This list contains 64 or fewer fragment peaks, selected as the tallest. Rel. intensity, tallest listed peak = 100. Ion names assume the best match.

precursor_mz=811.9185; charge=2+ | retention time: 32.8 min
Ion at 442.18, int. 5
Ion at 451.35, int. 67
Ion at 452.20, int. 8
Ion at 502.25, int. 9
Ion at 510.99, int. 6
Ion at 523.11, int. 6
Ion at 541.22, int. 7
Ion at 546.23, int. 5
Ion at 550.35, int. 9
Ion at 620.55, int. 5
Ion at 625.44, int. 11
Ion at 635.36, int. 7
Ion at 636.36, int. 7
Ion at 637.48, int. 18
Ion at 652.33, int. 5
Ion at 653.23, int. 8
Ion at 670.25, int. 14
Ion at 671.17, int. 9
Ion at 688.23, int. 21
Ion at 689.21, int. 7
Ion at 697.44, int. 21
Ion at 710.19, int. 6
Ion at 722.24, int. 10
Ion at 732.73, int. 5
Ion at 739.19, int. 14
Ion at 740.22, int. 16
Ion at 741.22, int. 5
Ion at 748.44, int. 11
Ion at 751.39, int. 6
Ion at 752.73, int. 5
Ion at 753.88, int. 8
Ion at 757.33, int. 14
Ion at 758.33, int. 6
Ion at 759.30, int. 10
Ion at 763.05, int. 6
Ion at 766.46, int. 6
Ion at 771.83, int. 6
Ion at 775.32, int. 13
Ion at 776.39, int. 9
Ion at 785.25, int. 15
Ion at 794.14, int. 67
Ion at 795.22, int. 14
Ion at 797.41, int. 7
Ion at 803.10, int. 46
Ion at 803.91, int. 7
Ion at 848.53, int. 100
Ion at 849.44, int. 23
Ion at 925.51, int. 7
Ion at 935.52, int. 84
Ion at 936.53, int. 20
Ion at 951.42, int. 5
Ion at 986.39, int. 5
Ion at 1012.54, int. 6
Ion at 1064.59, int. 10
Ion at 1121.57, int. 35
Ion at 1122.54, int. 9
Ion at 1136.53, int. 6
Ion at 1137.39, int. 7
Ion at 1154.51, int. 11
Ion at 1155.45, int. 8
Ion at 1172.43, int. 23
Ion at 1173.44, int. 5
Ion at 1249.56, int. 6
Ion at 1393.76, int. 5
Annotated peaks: 451.35 y1, 452.20 y1 isotope, 502.25 b5, 541.22 b6-H2O, 550.35 y2, 625.44 y9 2+, 637.48 y3, 670.25 b7-H2O, 688.23 b7, 689.21 b7 isotope, 697.44 y11 2+, 751.39 y4, 757.33 b8-H2O, 775.32 b8, 803.10 p-H2O 2+, 848.53 y5, 849.44 y5 isotope, 935.52 y6, 936.53 y6 isotope, 986.39 b10, 1064.59 y7, 1121.57 y8, 1122.54 y8 isotope, 1154.51 b12-H2O, 1172.43 b12, 1173.44 b12 isotope, 1393.76 y11
Candidates, best first:
1. TQGSQGESPNSVK[TMTpro] (99%)
Modified residues: a TMTpro tag on K13; Formula: C60[13C]7H112N18[15N]2O26; Theoretical neutral mass: 1621.8232 Da; Explained intensity: 64%; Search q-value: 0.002; From protein: BTB/POZ domain-containing protein 8 (BTBD8, Q5XKL5); Neutral mass: 1621.822 Da; Stretches of unproven order: T1-Q2, G3-S4

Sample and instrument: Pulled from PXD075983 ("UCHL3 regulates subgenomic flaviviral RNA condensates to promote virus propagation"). Derived from Homo sapiens. Sample details: strain: HEK293; material: streptavidin pulldown of cell lysate; extract: biotinylated proteins (BASU proximity labelling, streptavidin enrichment); mixed conditions: ZIKV sfRNA-BoxB or control RNA motif, Zika virus or mock infection. The peptides result from digestion with trypsin. Instrument: Q Exactive HF; fragmentation: CID. Low-resolution MS/MS; allow 0.5 m/z on fragment masses.